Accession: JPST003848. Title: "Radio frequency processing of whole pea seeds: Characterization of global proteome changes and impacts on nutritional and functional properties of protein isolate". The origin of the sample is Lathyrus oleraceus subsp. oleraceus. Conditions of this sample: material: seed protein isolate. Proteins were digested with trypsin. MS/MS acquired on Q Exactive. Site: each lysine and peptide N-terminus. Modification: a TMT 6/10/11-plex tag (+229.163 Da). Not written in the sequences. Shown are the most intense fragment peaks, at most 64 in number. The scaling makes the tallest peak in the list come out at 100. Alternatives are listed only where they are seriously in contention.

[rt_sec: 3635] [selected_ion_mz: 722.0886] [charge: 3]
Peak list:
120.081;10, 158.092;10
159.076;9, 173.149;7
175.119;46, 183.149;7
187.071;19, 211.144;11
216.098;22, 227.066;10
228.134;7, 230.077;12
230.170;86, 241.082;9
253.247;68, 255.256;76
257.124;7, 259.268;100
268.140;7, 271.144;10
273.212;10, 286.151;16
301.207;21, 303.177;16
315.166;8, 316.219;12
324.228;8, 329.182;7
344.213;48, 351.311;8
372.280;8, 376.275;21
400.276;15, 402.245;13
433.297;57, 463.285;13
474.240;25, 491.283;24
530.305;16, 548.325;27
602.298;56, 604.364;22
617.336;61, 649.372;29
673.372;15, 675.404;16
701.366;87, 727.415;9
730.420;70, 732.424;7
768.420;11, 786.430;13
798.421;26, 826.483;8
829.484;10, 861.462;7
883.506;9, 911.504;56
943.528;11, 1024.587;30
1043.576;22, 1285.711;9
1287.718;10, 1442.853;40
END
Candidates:
#1 EDQVPLIIIQHTDGK - 99%
Molecular formula: C91[13C]8H164N22[15N]2O29; Intensity explained: 37%; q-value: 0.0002; Neutral mass: 2163.244 Da
Ions assigned:
230.170  intact tag
324.228  internal PLI
376.275  y1
433.297  y2
474.240  b2
548.325  y3
602.298  b3
649.372  y4
673.372  a4
675.404  y10-NH3(2+)
701.366  b4
768.420  y5-H2O
786.430  y5
798.421  b5
883.506  a6
911.504  b6
1024.587  b7